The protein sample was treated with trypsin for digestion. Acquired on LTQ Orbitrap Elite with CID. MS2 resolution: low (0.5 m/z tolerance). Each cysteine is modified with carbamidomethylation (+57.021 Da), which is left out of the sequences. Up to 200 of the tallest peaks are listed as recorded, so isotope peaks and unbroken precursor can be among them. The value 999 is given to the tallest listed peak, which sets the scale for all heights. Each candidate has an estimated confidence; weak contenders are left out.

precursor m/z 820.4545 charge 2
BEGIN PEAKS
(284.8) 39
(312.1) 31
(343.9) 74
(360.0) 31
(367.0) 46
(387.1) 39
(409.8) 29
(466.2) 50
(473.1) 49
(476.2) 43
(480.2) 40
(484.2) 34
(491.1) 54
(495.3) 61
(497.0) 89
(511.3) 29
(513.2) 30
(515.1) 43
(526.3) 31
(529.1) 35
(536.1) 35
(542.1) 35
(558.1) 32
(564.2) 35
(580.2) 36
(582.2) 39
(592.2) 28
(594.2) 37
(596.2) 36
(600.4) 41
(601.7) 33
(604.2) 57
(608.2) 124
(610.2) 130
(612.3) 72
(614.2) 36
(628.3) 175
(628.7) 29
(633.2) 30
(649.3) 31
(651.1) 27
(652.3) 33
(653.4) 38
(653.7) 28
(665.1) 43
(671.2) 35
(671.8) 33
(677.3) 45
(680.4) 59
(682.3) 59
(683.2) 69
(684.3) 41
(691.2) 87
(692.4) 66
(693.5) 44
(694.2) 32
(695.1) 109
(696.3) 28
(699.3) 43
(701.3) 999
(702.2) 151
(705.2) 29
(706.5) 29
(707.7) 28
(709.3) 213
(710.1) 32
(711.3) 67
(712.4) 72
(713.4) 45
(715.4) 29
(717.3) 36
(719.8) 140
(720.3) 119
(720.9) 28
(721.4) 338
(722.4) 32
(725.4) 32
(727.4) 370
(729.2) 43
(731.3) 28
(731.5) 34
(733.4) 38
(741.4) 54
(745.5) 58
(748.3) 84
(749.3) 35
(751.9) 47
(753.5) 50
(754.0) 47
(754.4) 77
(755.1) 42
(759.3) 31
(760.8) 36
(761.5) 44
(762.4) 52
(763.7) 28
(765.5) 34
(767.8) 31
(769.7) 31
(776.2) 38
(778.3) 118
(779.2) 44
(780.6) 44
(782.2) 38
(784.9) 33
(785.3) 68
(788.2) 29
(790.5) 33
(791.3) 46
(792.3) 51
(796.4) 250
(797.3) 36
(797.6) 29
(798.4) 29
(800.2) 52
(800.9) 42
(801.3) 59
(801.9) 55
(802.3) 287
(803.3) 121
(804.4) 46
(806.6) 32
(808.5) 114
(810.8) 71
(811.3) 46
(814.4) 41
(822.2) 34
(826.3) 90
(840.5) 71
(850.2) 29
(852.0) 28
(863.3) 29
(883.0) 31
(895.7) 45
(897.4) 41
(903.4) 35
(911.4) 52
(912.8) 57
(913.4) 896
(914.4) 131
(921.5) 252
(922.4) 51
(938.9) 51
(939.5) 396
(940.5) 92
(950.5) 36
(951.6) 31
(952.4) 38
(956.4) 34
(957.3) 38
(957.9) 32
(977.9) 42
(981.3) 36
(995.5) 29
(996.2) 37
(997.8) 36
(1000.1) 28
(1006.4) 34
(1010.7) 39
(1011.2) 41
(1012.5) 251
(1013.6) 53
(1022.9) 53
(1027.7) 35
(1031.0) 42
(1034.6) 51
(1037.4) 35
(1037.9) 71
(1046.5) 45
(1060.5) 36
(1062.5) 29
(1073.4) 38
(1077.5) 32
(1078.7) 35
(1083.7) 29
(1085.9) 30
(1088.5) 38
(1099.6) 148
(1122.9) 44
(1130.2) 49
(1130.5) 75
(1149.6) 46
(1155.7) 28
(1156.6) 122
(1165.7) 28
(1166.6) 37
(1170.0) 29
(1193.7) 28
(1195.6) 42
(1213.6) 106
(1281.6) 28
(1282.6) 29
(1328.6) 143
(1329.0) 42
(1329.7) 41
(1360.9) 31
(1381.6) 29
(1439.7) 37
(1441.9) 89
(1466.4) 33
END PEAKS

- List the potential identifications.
  VVLDGGSVVLPIFHST - 0.99

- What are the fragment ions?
  b5-18 466.2
b5 484.2
y4 491.1
y5 604.2
b7-18 610.2
b7 628.3
y6 701.3
y6 isotope 702.2
b8-18 709.3
b8-18 isotope 710.1
y14(2+) 721.4
b8 727.4
y7-18 796.4
y7-18 isotope 797.3
b9-18 808.5
y7 814.4
b9 826.3
y8 913.4
y8 isotope 914.4
b10-18 921.5
b10-18 isotope 922.4
b10 939.5
b10 isotope 940.5
y9 1012.5
y9 isotope 1013.6
y10 1099.6
b12 1149.6
y11 1156.6
y12 1213.6
y13 1328.6
y14 1441.9

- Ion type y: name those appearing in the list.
  y4, y5, y6, y7, y8, y9, y10, y11, y12, y13 and y14.

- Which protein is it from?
  Putative membrane protein YqiK (GGI64_002914, A0A7Z0IYJ2, Rhizobium leguminosarum), residues 46 to 61 (not unique: other genes encoding it, 18).